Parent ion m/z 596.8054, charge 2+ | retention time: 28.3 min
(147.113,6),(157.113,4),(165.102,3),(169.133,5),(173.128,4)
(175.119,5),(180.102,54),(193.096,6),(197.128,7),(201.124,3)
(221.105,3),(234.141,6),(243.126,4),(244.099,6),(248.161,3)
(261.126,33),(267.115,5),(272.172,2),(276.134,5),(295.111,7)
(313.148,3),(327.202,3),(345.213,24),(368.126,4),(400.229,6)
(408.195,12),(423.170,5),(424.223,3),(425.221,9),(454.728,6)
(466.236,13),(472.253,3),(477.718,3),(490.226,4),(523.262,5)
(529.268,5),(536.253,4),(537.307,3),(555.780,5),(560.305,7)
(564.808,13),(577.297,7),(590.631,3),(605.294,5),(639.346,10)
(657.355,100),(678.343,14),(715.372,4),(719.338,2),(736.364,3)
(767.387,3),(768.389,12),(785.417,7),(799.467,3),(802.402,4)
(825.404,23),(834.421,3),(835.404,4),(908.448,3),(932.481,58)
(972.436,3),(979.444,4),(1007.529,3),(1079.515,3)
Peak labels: 147.113: y1+ | 248.161: y2+ | 345.213: y3+ | 560.305: y6+ | 657.355: y7+ | 785.417: y8+ | 932.481: y9+ | 1079.515: y10+ | 261.126: b2+ | 408.195: b3+ | 536.253: b4+ | 327.202: y3-H2O+ | 639.346: y7-H2O+ | 768.389: y8-NH3+ | 197.128: b2-CH4SO+ | 472.253: b4-CH4SO+ | 564.808: parent-CH4SO++ | 267.115: internal-M[Oxidation]F-CO | 276.134: internal-FQ | 295.111: internal-M[Oxidation]F | 313.148: internal-PGGT | 423.170: internal-M[Oxidation]FQ
Top hit: LM[Oxidation]FQPGGTPTK (confidence 99%)
Modifications: oxidation on M2
Formula: C53H85N13O16S
Bonds covered: 8 of 10
Observed mass: 1191.596 Da
Order not fixed by the main ion series: G6-T8

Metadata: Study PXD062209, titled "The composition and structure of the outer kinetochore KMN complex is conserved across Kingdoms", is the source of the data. Derived from Arabidopsis thaliana. The proteins had been digested by trypsin. For these measurements the instrument was Q Exactive.